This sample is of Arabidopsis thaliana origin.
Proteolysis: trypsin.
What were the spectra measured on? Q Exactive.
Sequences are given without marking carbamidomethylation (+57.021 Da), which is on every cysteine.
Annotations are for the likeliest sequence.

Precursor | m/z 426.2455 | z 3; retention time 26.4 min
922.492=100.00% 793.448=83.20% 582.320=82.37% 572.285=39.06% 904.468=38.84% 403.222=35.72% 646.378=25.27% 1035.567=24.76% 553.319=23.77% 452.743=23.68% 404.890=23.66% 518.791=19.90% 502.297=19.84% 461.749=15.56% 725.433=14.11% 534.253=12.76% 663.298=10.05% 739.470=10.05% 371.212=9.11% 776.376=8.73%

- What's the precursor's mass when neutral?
  Take the m/z, subtract 1.00728, multiply what remains by 3, and you get 1275.715 Da.

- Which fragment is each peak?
  y7-H2O^2 (452.743), y7^2 (461.749), int EFEK (534.253), y10^2 (582.320), y5 (646.378), y6 (793.448), y7 (922.492), y8 (1035.567)

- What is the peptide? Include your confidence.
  {"IGAIEFEKEIK": 0.99}

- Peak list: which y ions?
  y5, y6, y7, y8 and y10.

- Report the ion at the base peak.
  m/z 922.492 is labelled y7, which refers to the last 7 residues (EFEKEIK), charge 1+.

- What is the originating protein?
  phosphoglucomutase (alpha-D-glucose-1,6-bisphosphate-dependent) (AT9943_LOCUS2029, A0A7G2DSK9), residues 398 to 408; number of other genes with the same peptide: 3.